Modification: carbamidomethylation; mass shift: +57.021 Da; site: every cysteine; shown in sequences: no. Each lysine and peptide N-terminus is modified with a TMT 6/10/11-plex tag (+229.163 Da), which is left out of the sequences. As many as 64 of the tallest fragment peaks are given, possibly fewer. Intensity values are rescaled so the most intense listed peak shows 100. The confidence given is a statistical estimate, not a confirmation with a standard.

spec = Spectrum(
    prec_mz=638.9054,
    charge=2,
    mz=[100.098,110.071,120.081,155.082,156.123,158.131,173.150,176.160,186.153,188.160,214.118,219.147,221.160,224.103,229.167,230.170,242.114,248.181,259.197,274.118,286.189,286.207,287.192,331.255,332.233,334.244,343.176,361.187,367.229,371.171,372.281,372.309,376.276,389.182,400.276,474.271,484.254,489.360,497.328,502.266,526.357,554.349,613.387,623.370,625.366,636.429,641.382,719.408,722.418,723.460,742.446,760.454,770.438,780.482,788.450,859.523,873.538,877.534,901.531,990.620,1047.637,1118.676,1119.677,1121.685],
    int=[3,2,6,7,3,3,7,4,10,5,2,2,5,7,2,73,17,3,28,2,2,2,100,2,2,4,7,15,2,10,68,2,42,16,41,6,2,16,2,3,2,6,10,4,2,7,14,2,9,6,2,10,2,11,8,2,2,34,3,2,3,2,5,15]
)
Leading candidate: GLPGSFIK (confidence 99%)
Mods: only the fixed ones
Elemental formula: C55[13C]8H103N11[15N]2O14
Monoisotopic mass: 1275.7957 Da
Precursor error: +0.5 ppm
Intensity explained: 79%
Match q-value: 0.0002
Observed mass: 1275.796 Da
Residues whose order the peaks leave open: none
Assigned peaks:
376.28	y1
489.36	y2
636.43	y3
723.46	y4
780.48	y5
877.53	y6
990.62	y7
287.19	b1
400.28	b2
497.33	b3
554.35	b4
641.38	b5
788.45	b6
901.53	b7
859.52	y6-18
623.37	b5-18
770.44	b6-18
259.20	a1
372.28	a2
526.36	a4
613.39	a5
760.45	a6
873.54	a7
155.08	internal PG
224.10	internal PGS-18
242.11	internal PGS
389.18	internal PGSF
502.27	internal PGSFI
120.08	immonium F
230.17	tag ion

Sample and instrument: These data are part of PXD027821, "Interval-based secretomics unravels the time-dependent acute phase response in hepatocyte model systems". organism=Homo sapiens. Digestion protease: trypsin. The measurements were made on Q Exactive.